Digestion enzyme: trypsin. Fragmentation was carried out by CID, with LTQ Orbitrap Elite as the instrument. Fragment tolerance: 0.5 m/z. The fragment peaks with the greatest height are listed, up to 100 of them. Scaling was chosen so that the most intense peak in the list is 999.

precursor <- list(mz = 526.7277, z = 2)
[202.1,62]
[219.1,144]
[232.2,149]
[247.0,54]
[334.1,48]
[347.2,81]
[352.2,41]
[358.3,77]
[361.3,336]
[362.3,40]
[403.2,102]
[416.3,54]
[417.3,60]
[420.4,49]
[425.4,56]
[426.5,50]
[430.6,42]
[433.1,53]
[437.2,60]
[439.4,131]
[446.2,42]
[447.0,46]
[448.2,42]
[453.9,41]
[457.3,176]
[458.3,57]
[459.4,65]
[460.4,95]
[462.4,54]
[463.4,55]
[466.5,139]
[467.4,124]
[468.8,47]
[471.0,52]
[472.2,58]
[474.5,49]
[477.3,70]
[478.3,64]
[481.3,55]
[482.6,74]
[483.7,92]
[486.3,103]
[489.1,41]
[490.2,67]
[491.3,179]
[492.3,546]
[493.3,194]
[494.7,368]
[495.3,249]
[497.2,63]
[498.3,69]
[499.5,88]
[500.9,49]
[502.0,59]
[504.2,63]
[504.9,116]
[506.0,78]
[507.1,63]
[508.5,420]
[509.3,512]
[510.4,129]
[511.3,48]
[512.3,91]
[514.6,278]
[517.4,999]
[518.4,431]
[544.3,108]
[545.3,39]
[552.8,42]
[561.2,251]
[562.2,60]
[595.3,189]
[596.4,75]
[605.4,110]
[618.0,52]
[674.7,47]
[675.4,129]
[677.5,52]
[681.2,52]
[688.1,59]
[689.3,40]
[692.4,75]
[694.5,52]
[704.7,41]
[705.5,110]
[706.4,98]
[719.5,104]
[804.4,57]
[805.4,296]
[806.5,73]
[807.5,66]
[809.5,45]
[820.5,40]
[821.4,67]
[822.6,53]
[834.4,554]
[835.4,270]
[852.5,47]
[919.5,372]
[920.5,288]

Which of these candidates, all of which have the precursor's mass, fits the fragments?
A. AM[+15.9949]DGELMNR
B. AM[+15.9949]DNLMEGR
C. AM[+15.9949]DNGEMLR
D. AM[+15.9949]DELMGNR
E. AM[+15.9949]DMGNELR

The answer is B.

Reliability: 0.99
Marked peaks:
517.4  p-H2O++
834.4  y7
492.3  y4
361.3  y3
835.4  y7 isotope
561.2  b5
493.3  y4 isotope
491.3  y8++
232.2  y2
219.1  b2
605.4  y5
544.3  b5-NH3
719.5  y6
692.4  b6
821.4  b7
562.2  b5 isotope
804.4  b7-NH3
334.1  b3
448.2  b4
362.3  y3 isotope
545.3  b5-NH3 isotope